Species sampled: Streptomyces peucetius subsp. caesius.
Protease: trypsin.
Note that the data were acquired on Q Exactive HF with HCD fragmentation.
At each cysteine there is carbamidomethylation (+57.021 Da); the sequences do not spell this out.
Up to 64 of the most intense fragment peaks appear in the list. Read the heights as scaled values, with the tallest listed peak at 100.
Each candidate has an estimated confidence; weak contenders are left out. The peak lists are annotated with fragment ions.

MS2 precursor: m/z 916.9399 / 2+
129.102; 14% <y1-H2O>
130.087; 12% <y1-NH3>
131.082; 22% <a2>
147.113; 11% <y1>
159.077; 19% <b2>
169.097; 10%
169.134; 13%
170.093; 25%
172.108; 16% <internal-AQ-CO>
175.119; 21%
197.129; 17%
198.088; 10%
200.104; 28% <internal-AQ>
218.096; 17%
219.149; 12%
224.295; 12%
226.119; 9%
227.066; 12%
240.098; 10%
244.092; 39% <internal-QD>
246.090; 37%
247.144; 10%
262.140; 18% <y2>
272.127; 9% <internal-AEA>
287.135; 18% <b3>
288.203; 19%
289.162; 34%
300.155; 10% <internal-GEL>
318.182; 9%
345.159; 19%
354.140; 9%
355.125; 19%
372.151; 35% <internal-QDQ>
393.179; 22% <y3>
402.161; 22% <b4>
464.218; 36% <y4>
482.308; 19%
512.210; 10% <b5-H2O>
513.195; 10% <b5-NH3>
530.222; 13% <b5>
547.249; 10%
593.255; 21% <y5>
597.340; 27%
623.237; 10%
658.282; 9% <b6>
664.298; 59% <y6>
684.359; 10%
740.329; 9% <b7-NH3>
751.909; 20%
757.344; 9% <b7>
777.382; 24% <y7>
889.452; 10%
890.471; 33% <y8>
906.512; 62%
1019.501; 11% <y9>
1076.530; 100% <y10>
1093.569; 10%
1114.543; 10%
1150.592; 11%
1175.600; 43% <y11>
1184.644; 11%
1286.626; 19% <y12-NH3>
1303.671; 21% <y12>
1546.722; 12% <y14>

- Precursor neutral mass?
  The calculation (m/z − 1.00728) × 2 returns 1831.865 Da.

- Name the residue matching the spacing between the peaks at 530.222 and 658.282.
  A gap of 128.060 fits glutamine (Q), residue mass 128.059.

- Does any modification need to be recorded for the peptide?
  No modification to report.

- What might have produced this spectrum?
  SAQDQQVGELIAEAMDK (confidence 0.99)